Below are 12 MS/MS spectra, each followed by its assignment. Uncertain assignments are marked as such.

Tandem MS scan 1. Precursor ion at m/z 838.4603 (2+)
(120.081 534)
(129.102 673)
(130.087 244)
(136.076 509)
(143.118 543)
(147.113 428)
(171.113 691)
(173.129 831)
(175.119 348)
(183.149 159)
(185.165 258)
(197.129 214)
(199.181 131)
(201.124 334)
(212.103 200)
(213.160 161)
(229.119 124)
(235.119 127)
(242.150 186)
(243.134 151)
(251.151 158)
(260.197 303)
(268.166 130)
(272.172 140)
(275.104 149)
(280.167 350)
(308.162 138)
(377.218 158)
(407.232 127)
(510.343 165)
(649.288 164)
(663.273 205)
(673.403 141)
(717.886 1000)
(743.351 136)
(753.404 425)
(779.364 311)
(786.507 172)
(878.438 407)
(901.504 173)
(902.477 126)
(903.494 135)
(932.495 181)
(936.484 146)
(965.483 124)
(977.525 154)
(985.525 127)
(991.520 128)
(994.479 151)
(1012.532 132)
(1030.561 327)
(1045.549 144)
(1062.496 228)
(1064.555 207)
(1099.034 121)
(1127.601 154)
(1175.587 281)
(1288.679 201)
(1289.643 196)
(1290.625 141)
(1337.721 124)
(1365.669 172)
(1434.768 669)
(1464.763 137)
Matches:
1. GLAPD[Dehydrated]LPEDLYHLIK - 85%
Precursor error: +4.7 ppm
Protein: Small ribosomal subunit protein uS15 (RPS13, P62277)
Peak assignments: y1-H2O at 129.102, y1-NH3 at 130.087, imm Y at 136.076, a2 at 143.118, y1 at 147.113, b2 at 171.113, b3 at 242.150, y2 at 260.197, internal PD[Dehydrated]L at 308.162, y4 at 510.343, internal PD[Dehydrated]LPED at 649.288, y5 at 673.403, y12(2+) at 717.886, y13(2+) at 753.404, y8 at 1030.561, y9 at 1127.601, y11 at 1337.721, y12 at 1434.768

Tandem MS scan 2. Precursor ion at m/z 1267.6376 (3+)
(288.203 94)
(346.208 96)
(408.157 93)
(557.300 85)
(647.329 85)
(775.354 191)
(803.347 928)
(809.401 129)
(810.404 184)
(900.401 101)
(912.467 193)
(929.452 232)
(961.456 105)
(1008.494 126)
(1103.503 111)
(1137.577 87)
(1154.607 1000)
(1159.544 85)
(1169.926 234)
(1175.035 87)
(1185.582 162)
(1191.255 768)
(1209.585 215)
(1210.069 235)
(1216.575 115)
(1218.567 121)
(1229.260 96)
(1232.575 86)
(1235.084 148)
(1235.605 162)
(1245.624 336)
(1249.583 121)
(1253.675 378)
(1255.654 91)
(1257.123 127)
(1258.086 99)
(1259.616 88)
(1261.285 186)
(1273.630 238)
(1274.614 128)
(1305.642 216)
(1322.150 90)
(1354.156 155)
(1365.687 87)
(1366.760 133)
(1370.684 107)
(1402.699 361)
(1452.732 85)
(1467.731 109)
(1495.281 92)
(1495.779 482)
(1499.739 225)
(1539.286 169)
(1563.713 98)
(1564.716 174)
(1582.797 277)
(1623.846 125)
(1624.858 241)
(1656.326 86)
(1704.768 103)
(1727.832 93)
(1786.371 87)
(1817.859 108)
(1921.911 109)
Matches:
1. INPYM[Oxidation]SSPC[Propionamide]HIEMILTEKEQ[Deamidated]IVPKPEEEVAQK picked at isotope +2 - 40%
2. INPYM[Oxidation]SSPC[Propionamide]HIEMILTEKEQIVPKPEEEVAQK picked at isotope +3 - 25%
3. INPYMSSPC[Propionamide]HIEM[Oxidation]ILTEKEQIVPKPEEEVAQK picked at isotope +3 - 20%
Protein: Large ribosomal subunit protein uL22 (RPL17, P18621)
Peak assignments (best match): y3 at 346.208, internal PYM[Oxidation] at 408.157, y8 at 929.452, y10-NH3 at 1137.577, y10 at 1154.607, y30(3+) at 1191.255, y31(3+) at 1229.260, parent-CH4SO(3+) at 1245.624, y11 at 1253.675, parent-NH3(3+) at 1261.285, y12 at 1366.760, y26(2+) at 1539.286, y27(2+) at 1582.797, y14 at 1624.858, y28(2+) at 1656.326, y30(2+) at 1786.371

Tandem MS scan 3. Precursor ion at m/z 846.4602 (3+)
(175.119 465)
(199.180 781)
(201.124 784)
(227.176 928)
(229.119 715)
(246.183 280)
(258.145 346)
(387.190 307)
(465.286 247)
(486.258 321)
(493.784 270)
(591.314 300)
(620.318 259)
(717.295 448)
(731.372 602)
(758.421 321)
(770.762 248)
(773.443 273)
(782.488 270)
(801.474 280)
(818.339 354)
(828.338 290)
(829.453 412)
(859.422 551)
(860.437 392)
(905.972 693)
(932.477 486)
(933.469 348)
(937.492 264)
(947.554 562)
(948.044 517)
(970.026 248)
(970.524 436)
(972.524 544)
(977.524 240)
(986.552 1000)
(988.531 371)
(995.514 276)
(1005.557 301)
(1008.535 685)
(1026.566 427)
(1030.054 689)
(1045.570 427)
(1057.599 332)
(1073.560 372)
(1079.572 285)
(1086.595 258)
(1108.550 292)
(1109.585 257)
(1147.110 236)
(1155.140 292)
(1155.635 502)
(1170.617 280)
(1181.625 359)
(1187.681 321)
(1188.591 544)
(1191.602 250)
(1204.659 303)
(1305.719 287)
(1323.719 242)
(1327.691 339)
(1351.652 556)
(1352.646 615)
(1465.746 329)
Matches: not identified

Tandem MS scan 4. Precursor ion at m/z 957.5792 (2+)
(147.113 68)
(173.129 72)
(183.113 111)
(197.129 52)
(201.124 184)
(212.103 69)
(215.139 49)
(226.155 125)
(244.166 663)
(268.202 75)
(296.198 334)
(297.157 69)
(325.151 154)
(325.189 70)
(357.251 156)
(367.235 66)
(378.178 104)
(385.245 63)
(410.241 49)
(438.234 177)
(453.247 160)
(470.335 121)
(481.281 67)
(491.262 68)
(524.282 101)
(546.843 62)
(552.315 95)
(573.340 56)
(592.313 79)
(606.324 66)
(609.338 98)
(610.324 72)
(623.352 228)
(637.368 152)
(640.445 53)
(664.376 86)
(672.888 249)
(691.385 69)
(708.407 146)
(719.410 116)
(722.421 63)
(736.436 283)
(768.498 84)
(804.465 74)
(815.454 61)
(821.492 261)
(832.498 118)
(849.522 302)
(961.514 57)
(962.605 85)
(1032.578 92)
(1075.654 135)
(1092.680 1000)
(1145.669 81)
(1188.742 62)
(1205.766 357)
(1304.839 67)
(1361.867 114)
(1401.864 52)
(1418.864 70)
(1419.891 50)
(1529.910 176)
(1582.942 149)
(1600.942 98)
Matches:
1. VTIAQ[Ammonia-loss]GGVLPNIQAVLLPK - 75%
Peak assignments: y1 at 147.113, a2 at 173.129, b2-H2O at 183.113, internal TI-H2O at 197.129, b2 at 201.124, internal PN at 212.103, internal TI at 215.139, y2-H2O at 226.155, y2 at 244.166, b3-H2O at 296.198, internal Q[Ammonia-loss]GGV at 325.151, internal LPN at 325.189, y3 at 357.251, b4-H2O at 367.235, b4 at 385.245, internal PNIQ at 453.247, y4 at 470.335, internal PNIQA at 524.282, y10(2+) at 546.843, b7-H2O at 592.313, b7 at 610.324, internal PNIQAV at 623.352, y6 at 640.445, b8-H2O at 691.385, y7 at 768.498, b9-H2O at 804.465, y10-NH3 at 1075.654, y10 at 1092.680, y11-NH3 at 1188.742, y11 at 1205.766, y12 at 1304.839, y13 at 1361.867, y14 at 1418.864, y15 at 1529.910, y16 at 1600.942

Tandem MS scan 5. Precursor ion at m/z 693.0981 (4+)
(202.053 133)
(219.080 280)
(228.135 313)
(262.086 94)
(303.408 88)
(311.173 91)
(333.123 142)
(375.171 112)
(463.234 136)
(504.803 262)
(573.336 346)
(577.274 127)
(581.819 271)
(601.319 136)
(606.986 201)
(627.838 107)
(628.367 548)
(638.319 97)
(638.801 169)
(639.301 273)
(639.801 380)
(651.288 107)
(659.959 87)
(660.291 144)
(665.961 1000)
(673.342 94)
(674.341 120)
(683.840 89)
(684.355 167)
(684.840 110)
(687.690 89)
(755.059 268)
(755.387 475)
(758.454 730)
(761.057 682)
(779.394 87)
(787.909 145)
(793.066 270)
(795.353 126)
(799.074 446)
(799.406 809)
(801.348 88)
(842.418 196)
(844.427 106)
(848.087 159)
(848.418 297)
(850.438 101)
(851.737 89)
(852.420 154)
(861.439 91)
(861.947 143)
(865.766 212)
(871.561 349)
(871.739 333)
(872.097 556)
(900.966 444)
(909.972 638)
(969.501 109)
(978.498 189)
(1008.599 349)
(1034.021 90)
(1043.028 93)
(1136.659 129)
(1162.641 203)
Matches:
1. GVAM[Oxidation]NPVEHPFGGGNH[Oxidation]QHIGKPSTIR - 65%
Peak assignments: b3 at 228.135, b4-CH4SO at 311.173, internal AM[Oxidation]N at 333.123, b4 at 375.171, internal PVEH at 463.234, y9(2+) at 504.803, y5 at 573.336, y17(3+) at 606.986, y7 at 758.454, y21(3+) at 761.057, y15-NH3(2+) at 779.394, y15(2+) at 787.909, y22(3+) at 799.074, y22(3+) iso1 at 799.406, y23(3+) at 848.087, y23(3+) iso1 at 848.418, y16(2+) at 861.439, y16(2+) iso1 at 861.947, b25(3+) at 865.766, y17-H2O(2+) at 900.966, y17(2+) at 909.972, y18-H2O(2+) at 969.501, y18(2+) at 978.498, y9 at 1008.599, y19-H2O(2+) at 1034.021, y19(2+) at 1043.028, y10 at 1136.659

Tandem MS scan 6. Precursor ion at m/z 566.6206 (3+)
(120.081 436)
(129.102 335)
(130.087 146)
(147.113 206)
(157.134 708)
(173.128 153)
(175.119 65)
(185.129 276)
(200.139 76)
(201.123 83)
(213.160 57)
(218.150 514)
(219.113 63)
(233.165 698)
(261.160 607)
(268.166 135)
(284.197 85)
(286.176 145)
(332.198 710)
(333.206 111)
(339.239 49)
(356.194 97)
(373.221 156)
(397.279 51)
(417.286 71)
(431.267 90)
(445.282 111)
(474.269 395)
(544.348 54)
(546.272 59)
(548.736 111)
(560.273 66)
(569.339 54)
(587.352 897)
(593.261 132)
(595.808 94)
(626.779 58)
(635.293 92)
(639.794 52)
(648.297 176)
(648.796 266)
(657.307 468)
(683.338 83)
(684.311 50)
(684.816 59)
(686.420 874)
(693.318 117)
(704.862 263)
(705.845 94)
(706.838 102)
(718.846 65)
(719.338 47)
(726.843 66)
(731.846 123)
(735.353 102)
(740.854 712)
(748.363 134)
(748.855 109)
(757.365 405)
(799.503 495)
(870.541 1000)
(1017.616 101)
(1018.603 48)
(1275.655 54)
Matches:
1. ALTVPELTQQVFDAK + a calcium ion in place of two protons (+37.947 Da) (site open) - 40%
Peak assignments: imm F at 120.081, y1-H2O at 129.102, y1-NH3 at 130.087, y1 at 147.113, a2 at 157.134, b2 at 185.129, y2-H2O at 200.139, y2-NH3 at 201.123, y2 at 218.150, b3-H2O at 268.166, b3 at 286.176, internal QQV at 356.194, y11-H2O(2+) at 648.297, y11-NH3(2+) at 648.796, y11(2+) at 657.307, y12(2+) at 706.838, y13-H2O(2+) at 748.363, y13-NH3(2+) at 748.855, y13(2+) at 757.365

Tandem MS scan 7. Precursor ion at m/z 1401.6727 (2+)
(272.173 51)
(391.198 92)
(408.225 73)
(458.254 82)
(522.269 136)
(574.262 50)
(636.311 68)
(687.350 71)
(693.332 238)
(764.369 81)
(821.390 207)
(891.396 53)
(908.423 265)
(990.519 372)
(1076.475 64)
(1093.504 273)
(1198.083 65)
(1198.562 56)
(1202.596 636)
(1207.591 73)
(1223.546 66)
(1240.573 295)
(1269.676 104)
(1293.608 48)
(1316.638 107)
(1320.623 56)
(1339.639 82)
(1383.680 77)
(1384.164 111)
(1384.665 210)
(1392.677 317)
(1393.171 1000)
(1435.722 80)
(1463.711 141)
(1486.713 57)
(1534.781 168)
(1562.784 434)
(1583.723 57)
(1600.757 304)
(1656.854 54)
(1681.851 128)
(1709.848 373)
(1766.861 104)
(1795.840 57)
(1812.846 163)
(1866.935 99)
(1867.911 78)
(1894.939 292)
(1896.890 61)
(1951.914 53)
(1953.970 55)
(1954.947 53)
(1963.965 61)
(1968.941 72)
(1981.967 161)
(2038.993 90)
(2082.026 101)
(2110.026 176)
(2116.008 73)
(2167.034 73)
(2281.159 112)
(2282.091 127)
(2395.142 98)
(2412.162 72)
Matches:
1. SGPFGQIFRPDNFVFGQSGAGNNW[Trp->Kynurenin]AK - 90%
Precursor error: -0.1 ppm
Peak assignments: y3-NH3 at 391.198, y3 at 408.225, y4 at 522.269, b6 at 574.262, y5 at 636.311, b7 at 687.350, y6 at 693.332, y7 at 764.369, y8 at 821.390, y9-NH3 at 891.396, y9 at 908.423, b9 at 990.519, y11-NH3 at 1076.475, y11 at 1093.504, b23(2+) at 1198.083, b11 at 1202.596, y22(2+) at 1207.591, y12-NH3 at 1223.546, y12 at 1240.573, b12 at 1316.638, y13 at 1339.639, parent-H2O(2+) at 1392.677, parent-NH3(2+) at 1393.171, a13 at 1435.722, b13 at 1463.711, y14 at 1486.713, a14 at 1534.781, b14 at 1562.784, y15-NH3 at 1583.723, y15 at 1600.757, a15 at 1681.851, b15 at 1709.848, b16 at 1766.861, y17 at 1812.846, a17 at 1866.935, b17 at 1894.939, y18-NH3 at 1951.914, a18 at 1953.970, b18-H2O at 1963.965, y18 at 1968.941, b18 at 1981.967, b19 at 2038.993, a20 at 2082.026, b20 at 2110.026, y19 at 2116.008, b21 at 2167.034, b23 at 2395.142

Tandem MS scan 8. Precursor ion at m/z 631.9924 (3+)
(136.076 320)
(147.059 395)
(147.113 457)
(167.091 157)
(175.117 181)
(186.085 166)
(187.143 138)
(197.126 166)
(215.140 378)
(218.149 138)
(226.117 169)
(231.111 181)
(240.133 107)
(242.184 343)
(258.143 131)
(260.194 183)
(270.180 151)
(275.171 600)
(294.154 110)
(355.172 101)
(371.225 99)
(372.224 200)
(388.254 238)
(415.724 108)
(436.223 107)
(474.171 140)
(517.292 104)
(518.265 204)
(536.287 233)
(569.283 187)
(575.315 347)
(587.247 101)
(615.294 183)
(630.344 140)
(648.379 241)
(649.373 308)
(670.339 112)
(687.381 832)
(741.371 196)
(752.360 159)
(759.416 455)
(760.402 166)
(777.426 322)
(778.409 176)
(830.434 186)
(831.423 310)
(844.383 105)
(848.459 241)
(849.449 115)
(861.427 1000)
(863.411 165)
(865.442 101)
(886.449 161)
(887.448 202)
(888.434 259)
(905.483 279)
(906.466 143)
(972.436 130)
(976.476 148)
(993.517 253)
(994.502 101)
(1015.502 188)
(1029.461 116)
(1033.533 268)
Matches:
1. [Carbamidomethyl]-EIVHIQAGQC[Propionamide]GNQIGAK - 35%
2. [Carbamidomethyl]-EIVHLQAGQC[Propionamide]GNQIGAK - 35%
Peak assignments (best match): y1 at 147.113, internal GQ at 186.085, y2 at 218.149, y3-NH3 at 258.143, y3 at 275.171, a3 at 371.225, y4 at 388.254, b7-H2O(2+) at 415.724, b4-H2O at 518.265, b4 at 536.287, b5 at 649.373, y7-NH3 at 670.339, y7 at 687.381, b6-H2O at 759.416, b6-NH3 at 760.402, b6 at 777.426, b7-NH3 at 831.423, y8-NH3 at 844.383, b7 at 848.459, y8 at 861.427, b16-H2O(2+) at 865.442, b8 at 905.483, y10-NH3 at 1029.461, b9 at 1033.533

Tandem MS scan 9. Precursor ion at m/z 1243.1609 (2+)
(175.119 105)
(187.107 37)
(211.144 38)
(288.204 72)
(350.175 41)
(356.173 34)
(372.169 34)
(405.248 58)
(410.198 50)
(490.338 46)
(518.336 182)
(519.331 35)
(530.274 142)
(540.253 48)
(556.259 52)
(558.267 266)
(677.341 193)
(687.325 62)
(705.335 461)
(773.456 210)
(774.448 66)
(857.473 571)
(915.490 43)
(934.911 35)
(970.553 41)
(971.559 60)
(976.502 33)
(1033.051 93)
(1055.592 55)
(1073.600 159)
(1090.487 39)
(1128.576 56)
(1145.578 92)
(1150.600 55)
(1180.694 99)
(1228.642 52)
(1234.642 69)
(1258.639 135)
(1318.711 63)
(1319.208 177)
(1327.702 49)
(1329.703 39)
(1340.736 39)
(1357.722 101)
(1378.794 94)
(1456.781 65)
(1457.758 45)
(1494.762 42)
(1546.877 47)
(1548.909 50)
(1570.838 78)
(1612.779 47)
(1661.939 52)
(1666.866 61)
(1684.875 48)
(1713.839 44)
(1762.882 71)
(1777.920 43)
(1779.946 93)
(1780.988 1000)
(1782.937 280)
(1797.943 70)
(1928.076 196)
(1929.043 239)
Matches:
1. SVYAHFPINVVIQEN[Deamidated]GSLVEIR - 95%
Precursor error: +2.4 ppm
Protein: Large ribosomal subunit protein uL6 (RPL9, P32969)
Peak assignments: y1 at 175.119, b2 at 187.107, internal PI at 211.144, y2 at 288.204, b3 at 350.175, internal AHF at 356.173, internal YAH at 372.169, a5 at 530.274, b5-H2O at 540.253, b5 at 558.267, a6 at 677.341, b6-H2O at 687.325, b6 at 705.335, y7 at 773.456, b8 at 915.490, b18-H2O(2+) at 976.502, y18(2+) at 1033.051, b10 at 1128.576, y10 at 1145.578, parent-NH3(2+) at 1234.642, y11 at 1258.639, b12 at 1340.736, y12 at 1357.722, y13 at 1456.781, y14 at 1570.838, y16 at 1780.988, y17 at 1928.076

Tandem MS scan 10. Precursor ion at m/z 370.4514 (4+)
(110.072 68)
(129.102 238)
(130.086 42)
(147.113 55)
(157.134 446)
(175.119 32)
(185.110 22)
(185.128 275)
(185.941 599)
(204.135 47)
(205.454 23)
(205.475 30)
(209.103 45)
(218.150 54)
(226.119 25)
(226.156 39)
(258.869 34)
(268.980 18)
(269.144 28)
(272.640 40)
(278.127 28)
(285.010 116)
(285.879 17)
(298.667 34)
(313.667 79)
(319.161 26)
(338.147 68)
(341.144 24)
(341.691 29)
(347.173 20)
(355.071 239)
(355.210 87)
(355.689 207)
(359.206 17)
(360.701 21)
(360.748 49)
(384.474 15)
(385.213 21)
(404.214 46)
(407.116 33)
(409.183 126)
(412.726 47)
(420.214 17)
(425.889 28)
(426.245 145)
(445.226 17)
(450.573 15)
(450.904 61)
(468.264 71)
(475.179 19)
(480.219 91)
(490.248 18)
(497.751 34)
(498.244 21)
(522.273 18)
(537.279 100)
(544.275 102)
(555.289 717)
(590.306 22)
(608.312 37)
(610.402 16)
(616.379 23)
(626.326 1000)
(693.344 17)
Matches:
1. [Carbamidomethyl]-RRPENPKPQDGK - 65%
Peak assignments: y1-H2O at 129.102, y1-NH3 at 130.086, y1 at 147.113, y2 at 204.135, y5(2+) at 272.640, b4(2+) at 298.667, y3 at 319.161, internal PEN at 341.144, b5-NH3(2+) at 347.173, b5(2+) at 355.689, y7(2+) at 385.213, b6(2+) at 404.214, b10(3+) at 425.889, b7(2+) at 468.264, y9-H2O(2+) at 497.751, y9-NH3(2+) at 498.244, y5 at 544.275, y10(2+) at 555.289, b5-NH3 at 693.344

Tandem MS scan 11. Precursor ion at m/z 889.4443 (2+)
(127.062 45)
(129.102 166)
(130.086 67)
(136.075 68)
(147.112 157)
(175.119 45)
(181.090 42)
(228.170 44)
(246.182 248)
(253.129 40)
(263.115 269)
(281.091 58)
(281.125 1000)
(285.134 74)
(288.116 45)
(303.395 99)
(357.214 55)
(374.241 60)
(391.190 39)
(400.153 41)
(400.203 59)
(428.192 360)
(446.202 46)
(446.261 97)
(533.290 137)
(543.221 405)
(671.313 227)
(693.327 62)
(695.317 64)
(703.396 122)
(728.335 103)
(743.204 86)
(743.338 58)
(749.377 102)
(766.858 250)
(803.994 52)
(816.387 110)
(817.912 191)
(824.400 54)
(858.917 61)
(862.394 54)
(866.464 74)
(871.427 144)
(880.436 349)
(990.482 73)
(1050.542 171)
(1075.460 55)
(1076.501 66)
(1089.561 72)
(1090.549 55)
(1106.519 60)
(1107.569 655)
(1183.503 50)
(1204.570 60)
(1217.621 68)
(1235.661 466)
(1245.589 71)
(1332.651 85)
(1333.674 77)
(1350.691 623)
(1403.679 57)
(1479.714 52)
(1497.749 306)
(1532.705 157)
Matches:
1. [Carbamyl]-THFNKGPSYGLSAEVK - 80%
Peak assignments: y1-H2O at 129.102, y1-NH3 at 130.086, imm Y at 136.075, y1 at 147.112, y2-H2O at 228.170, y2 at 246.182, internal HF at 285.134, internal SAE at 288.116, y3-H2O at 357.214, y4 at 446.261, y5 at 533.290, b4 at 543.221, b5 at 671.313, b13-H2O(2+) at 693.327, y7 at 703.396, b6 at 728.335, b14(2+) at 766.858, b15(2+) at 816.387, y8 at 866.464, parent-H2O(2+) at 880.436, y10 at 1050.542, y11-H2O at 1089.561, y11-NH3 at 1090.549, y11 at 1107.569, y12 at 1235.661, b11 at 1245.589, b12 at 1332.651, b13 at 1403.679, b14 at 1532.705

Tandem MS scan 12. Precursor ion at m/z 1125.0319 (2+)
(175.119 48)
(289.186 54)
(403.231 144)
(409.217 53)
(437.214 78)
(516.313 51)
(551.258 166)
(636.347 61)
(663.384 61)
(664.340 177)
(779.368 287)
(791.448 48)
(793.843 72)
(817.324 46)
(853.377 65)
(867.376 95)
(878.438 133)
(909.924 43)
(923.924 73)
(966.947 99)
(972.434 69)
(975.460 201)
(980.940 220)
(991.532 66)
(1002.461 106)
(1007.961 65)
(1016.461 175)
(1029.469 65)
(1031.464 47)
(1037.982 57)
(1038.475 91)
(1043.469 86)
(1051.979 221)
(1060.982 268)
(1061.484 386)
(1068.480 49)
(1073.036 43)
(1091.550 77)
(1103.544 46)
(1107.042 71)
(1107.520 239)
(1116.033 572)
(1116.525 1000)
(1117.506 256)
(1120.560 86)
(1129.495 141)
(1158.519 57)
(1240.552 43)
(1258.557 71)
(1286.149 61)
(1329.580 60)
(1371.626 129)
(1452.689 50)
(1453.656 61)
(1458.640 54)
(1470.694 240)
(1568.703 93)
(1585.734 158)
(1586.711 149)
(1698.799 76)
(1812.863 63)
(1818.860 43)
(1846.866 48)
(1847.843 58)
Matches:
1. LGEHNIDVLEGNEQFINAAK, carrying a potassium ion in place of a proton (+37.956 Da) at an undetermined site - 90%
Protein: Trypsin (P00761)
Peak assignments: y3 at 289.186, y4 at 403.231, a4 at 409.217, b4 at 437.214, y5 at 516.313, b5 at 551.258, a6 at 636.347, y6 at 663.384, b6 at 664.340, b7 at 779.368, y7 at 791.448, b14(2+) at 793.843, b15(2+) at 867.376, b8 at 878.438, b16(2+) at 923.924, y17-NH3(2+) at 966.947, b17-NH3(2+) at 972.434, y17(2+) at 975.460, b17(2+) at 980.940, b9 at 991.532, b18-NH3(2+) at 1007.961, b18(2+) at 1016.461, y18-NH3(2+) at 1031.464, b19-NH3(2+) at 1043.469, b19(2+) at 1051.979, y19(2+) at 1068.480, b10-NH3 at 1103.544, parent-H2O(2+) at 1116.033, parent-NH3(2+) at 1116.525, b10 at 1120.560, y10 at 1129.495, y11-H2O at 1240.552, y11 at 1258.557, y12 at 1371.626, y13-H2O at 1452.689, y13-NH3 at 1453.656, b13 at 1458.640, y13 at 1470.694, b14-H2O at 1568.703, y14 at 1585.734, b14 at 1586.711, y15 at 1698.799, y16 at 1812.863, b16 at 1846.866

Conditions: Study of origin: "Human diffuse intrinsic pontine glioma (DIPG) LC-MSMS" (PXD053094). Sample origin: Homo sapiens. Sample conditions: material: anti-Flag immunoprecipitate from whole-cell lysate; extract: Flag affinity pull-down, SDS-PAGE gel bands. Protein digestion was performed with trypsin. The mass spectrometer used was Q Exactive HF, with HCD as the fragmentation method.